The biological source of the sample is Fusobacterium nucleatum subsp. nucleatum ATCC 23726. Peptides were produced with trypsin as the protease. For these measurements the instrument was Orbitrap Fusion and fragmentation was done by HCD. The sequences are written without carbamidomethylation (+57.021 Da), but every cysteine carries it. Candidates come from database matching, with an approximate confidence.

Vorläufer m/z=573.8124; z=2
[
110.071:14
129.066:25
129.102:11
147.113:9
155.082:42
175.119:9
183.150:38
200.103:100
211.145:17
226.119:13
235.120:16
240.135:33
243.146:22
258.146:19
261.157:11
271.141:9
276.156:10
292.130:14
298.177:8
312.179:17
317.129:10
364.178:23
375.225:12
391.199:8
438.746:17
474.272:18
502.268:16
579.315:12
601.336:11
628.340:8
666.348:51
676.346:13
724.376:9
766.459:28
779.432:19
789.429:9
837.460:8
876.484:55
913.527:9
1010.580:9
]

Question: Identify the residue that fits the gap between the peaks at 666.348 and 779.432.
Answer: Taking the difference yields 113.084, in agreement with leucine or isoleucine (L/I), residue mass 113.084.

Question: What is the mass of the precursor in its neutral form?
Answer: 1145.610 Da, which is the difference m/z − 1.00728 multiplied by 2.

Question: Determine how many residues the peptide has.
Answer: 12 residues long.

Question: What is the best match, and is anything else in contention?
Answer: AGAAPISGFVEK
Probability: 0.99
Alternatives: none in contention

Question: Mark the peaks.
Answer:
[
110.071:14 [none]
129.066:25 [b2]
129.102:11 [y1-H2O]
147.113:9 [y1]
155.082:42 [none]
175.119:9 [none]
183.150:38 [int PI-CO]
200.103:100 [b3]
211.145:17 [int PI]
226.119:13 [none]
235.120:16 [none]
240.135:33 [int AAP]
243.146:22 [a4]
258.146:19 [y2-H2O]
261.157:11 [none]
271.141:9 [b4]
276.156:10 [y2]
292.130:14 [int SGF]
298.177:8 [int PIS]
312.179:17 [none]
317.129:10 [none]
364.178:23 [none]
375.225:12 [y3]
391.199:8 [int SGFV]
438.746:17 [y8++]
474.272:18 [none]
502.268:16 [int PISGF]
579.315:12 [y5]
601.336:11 [int PISGFV]
628.340:8 [none]
666.348:51 [y6]
676.346:13 [none]
724.376:9 [none]
766.459:28 [none]
779.432:19 [y7]
789.429:9 [none]
837.460:8 [none]
876.484:55 [y8]
913.527:9 [none]
1010.580:9 [none]
]

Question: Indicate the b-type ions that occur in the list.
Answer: b2, b3 and b4.

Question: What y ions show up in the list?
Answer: y1, y2, y3, y5, y6, y7 and y8.